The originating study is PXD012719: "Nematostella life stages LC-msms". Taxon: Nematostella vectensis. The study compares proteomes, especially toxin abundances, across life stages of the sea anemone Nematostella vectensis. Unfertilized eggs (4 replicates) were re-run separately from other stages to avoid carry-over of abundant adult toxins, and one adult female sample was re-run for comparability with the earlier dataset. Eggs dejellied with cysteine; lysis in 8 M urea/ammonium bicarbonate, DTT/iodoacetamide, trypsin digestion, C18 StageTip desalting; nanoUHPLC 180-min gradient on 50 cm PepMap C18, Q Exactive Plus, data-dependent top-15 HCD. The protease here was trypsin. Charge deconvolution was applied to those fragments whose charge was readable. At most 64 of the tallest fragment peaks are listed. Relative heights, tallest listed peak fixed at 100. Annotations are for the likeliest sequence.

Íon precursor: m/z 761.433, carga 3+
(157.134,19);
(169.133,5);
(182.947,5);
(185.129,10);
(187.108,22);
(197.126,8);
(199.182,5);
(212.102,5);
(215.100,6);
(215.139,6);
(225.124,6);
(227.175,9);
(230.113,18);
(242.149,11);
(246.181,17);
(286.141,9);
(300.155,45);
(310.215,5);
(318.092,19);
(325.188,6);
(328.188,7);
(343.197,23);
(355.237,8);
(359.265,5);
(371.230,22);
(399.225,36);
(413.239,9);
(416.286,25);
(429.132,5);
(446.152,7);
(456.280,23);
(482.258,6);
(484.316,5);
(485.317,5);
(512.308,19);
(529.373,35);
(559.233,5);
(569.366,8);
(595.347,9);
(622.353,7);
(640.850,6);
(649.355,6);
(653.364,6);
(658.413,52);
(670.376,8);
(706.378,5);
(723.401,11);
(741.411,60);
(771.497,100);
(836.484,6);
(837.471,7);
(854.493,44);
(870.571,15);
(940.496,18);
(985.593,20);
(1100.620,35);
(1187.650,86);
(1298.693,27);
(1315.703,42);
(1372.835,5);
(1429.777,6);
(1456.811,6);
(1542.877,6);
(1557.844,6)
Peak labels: 246.181 y2; 359.265 y3; 416.286 y4; 529.373 y5; 658.413 y6; 771.497 y7; 870.571 y8; 985.593 y9; 1100.620 y10; 1187.650 y11; 1315.703 y12; 185.129 b2; 300.155 b3; 399.225 b4; 512.308 b5; 741.411 b7; 854.493 b8; 1298.693 y12-NH3; 649.355 y12-H2O²⁺; 595.347 b6-H2O; 723.401 b7-H2O; 836.484 b8-H2O; 837.471 b8-NH3; 157.134 a2; 371.230 a4; 484.316 a5; 197.126 LT-H2O internal; 199.182 LL-CO internal; 212.102 TQ-H2O internal; 215.139 LT internal; 227.175 LL internal; 230.113 TQ internal; 242.149 QL internal; 286.141 ADV internal; 318.092 SDD internal; 325.188 LTQ-H2O internal; 328.188 DVL internal; 343.197 LTQ internal; 355.237 QLL internal; 413.239 LELG internal; 446.152 QSDD internal; 456.280 LTQL internal
Top candidate: IADVLTQLLQSDDVLELGIVK [99%]
Modifications: none; Matched intensity: 85%; Bonds covered: 17 of 20; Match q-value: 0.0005; Source protein: Apoptosis inhibitor 5 (NEMVEDRAFT_v1g133978, A7SVC3); Location: 100-120; Measured neutral mass: 2281.277 Da